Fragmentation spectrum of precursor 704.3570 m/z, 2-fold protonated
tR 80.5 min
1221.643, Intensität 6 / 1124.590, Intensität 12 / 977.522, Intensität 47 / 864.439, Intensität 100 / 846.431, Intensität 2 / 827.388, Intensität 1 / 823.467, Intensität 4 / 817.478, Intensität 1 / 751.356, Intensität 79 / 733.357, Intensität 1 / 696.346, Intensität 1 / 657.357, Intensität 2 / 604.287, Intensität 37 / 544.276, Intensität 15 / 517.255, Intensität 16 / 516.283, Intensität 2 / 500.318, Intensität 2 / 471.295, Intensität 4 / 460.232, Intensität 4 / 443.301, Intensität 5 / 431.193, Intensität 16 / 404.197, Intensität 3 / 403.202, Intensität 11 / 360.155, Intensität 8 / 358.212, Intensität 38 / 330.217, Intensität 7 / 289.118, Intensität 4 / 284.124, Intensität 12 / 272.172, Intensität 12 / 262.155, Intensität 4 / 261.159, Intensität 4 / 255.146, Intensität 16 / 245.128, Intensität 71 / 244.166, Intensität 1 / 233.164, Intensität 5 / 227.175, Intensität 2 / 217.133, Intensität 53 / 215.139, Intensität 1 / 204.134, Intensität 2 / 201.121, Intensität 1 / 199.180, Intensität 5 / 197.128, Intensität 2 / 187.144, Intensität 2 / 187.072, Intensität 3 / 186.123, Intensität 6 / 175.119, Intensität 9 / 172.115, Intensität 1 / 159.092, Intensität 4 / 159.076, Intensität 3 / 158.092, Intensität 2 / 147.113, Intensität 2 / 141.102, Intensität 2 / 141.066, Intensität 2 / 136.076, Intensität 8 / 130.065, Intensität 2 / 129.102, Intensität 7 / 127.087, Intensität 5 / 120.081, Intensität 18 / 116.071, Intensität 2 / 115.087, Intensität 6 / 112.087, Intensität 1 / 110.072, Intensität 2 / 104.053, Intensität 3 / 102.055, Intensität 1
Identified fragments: 175.119 (y1 +R); 272.172 (y2 +P); 460.232 (y4 +GM); 517.255 (y5 +G); 604.287 (y6 +S); 751.356 (y7 +F); 864.439 (y8 +I); 977.522 (y9 +I); 1124.590 (y10 +F); 1221.643 (y11 +P); 187.072 (b2 +AD); 284.124 (b3 +P); 431.193 (b4 +F); 544.276 (b5 +I); 657.357 (b6 +I); 158.092 (y1-17); 255.146 (y2-17); 846.431 (y8-18); 159.076 (a2); 516.283 (a5); 199.180 (internal II-28); 217.133 (internal PF-28); 227.175 (internal II); 233.164 (internal FI-28); 245.128 (internal PF); 261.159 (internal FI); 358.212 (internal PFI); 360.155 (internal DPF); 471.295 (internal PFII); 104.053 (imm M); 112.087 (imm R-17); 120.081 (imm F)
Sequence: ADPFIIFSGGMPR (99%)
Mods: none
Mass error: -1.6 ppm
Matched intensity: 85%
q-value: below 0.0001
Protein's organism: Dreissena polymorpha

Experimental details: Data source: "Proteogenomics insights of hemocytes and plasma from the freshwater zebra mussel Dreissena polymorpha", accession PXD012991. Species sampled: Dreissena polymorpha. Digest: trypsin. MS/MS acquired on Q Exactive.